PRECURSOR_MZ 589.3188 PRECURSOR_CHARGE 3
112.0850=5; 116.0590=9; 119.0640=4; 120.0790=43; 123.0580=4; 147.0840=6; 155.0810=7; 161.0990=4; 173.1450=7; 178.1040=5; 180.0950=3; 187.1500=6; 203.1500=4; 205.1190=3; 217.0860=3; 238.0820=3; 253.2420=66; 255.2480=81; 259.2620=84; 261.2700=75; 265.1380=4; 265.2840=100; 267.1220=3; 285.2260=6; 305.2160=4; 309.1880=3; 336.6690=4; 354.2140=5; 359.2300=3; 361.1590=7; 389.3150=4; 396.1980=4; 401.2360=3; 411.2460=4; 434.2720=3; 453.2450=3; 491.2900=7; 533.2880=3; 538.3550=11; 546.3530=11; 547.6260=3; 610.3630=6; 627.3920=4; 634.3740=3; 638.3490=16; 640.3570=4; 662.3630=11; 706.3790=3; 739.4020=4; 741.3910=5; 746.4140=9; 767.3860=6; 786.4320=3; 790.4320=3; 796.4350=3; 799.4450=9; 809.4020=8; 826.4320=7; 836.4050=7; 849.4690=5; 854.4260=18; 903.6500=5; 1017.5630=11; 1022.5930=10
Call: (+304.21)-EGFESISSSSK(+304.21)
Probability correct: 0.98
Modified residues: a TMTpro tag on the N-terminus and a TMTpro tag on K11; Molecular formula: C64[13C]14H126N14[15N]4O27; Theoretical neutral mass: 1764.9391 Da; Mass error: -2.6 ppm; Intensity explained: 18%; Backbone bonds with an ion: 5 of 10; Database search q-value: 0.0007; Order not shown by the fragments: E1-F3, S10-K11
Ion assignments:
y2 538.3550
y5 799.4450
b3 638.3490
b4 767.3860
b5 854.4260
y7-18^2+ 491.2900
b5-18 836.4050
a3 610.3630
a4 739.4020
a5 826.4320
F immonium 120.0790
whole tag 305.2160

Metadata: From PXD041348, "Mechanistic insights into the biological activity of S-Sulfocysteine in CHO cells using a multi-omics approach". The biological source of the sample is Cricetulus griseus. Conditions of this sample: run type: fraction series; strain: CHO-K1 GS; material: cells; extract: tryptic peptides, high pH reversed-phase fraction; fraction: fraction 2. Proteolysis: trypsin. The data come from timsTOF Pro.